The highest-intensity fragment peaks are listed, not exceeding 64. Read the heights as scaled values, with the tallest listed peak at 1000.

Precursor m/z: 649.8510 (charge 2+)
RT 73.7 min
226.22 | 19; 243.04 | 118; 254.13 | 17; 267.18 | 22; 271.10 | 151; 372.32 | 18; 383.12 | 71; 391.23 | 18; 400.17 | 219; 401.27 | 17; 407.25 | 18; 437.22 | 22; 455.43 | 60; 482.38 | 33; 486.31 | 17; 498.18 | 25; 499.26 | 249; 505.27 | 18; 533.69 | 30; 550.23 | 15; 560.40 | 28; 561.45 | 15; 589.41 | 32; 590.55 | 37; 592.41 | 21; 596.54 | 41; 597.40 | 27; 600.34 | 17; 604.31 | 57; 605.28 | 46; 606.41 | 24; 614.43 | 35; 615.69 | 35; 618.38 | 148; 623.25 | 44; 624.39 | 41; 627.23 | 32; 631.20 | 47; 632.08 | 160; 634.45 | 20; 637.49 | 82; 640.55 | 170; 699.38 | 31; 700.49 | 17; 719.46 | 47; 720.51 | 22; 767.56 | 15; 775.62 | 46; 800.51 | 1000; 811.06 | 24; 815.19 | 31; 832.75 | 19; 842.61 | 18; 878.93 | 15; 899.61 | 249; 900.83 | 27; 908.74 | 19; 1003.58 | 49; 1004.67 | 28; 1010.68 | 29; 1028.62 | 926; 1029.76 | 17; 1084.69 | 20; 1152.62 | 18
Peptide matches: {"(+57.02)-NVEVPVSQLEK": 0.55}
Fragment ions:
226.22 | 19 ?; 243.04 | 118 a2; 254.13 | 17 b2-NH3; 267.18 | 22 ?; 271.10 | 151 b2; 372.32 | 18 ?; 383.12 | 71 b3-NH3; 391.23 | 18 ?; 400.17 | 219 b3; 401.27 | 17 b3 isotope; 407.25 | 18 ?; 437.22 | 22 ?; 455.43 | 60 ?; 482.38 | 33 b4-NH3; 486.31 | 17 ?; 498.18 | 25 ?; 499.26 | 249 b4; 505.27 | 18 ?; 533.69 | 30 ?; 550.23 | 15 ?; 560.40 | 28 ?; 561.45 | 15 ?; 589.41 | 32 ?; 590.55 | 37 ?; 592.41 | 21 ?; 596.54 | 41 ?; 597.40 | 27 ?; 600.34 | 17 ?; 604.31 | 57 y5; 605.28 | 46 ?; 606.41 | 24 ?; 614.43 | 35 ?; 615.69 | 35 ?; 618.38 | 148 ?; 623.25 | 44 ?; 624.39 | 41 ?; 627.23 | 32 ?; 631.20 | 47 ?; 632.08 | 160 ?; 634.45 | 20 ?; 637.49 | 82 ?; 640.55 | 170 precursor-H2O^2+; 699.38 | 31 ?; 700.49 | 17 ?; 719.46 | 47 ?; 720.51 | 22 ?; 767.56 | 15 ?; 775.62 | 46 ?; 800.51 | 1000 y7; 811.06 | 24 ?; 815.19 | 31 ?; 832.75 | 19 ?; 842.61 | 18 ?; 878.93 | 15 ?; 899.61 | 249 y8; 900.83 | 27 ?; 908.74 | 19 ?; 1003.58 | 49 ?; 1004.67 | 28 ?; 1010.68 | 29 y9-H2O; 1028.62 | 926 y9; 1029.76 | 17 y9 isotope; 1084.69 | 20 ?; 1152.62 | 18 b10

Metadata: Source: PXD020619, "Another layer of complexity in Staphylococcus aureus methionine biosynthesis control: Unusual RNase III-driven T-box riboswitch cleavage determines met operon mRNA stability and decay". Species: Staphylococcus aureus subsp. aureus str. Newman. Digestion enzyme: trypsin. The spectra were recorded with CID fragmentation. Fragments were measured at unit resolution, so match them within 0.5 m/z.